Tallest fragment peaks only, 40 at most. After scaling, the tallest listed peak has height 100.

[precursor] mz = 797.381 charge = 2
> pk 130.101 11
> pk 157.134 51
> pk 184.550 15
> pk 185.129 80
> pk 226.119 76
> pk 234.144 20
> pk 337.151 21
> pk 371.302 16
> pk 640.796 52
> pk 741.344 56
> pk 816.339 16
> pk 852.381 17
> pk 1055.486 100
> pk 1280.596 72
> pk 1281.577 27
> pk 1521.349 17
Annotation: a2 = 157.13 | b2 = 185.13 | int(PQ) = 226.12 | y2 = 234.14 | y10 2+ = 640.80 | y6 = 741.34 | y7-NH3 = 852.38 | y8 = 1055.49 | y10 = 1280.60
Matches:
1. LAEPQWQYENTSK (90%)
Elemental formula: C71H104N18O24
Bonds covered: 5 of 12
Protein match: Uncharacterized protein LOC113505135 (LOC113505135, A0A7E5WSA1)
Location: 87-99
Species: Trichoplusia ni
Order taken from the database: L1-A2, P4-Q5, W6-Q7, Y8-T11, S12-K13

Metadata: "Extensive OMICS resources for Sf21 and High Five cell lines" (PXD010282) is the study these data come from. The study's record names Spodoptera frugiperda and Trichoplusia ni. The sample: strain: High Five; material: cells; extract: tryptic peptides, high pH reversed-phase prefractionated; method: MaxQuant Andromeda peak list, HCD FTMS. The peptides come from proteins digested with trypsin. Processing: isotope clusters collapsed and converted to charge 1; other peaks left as measured.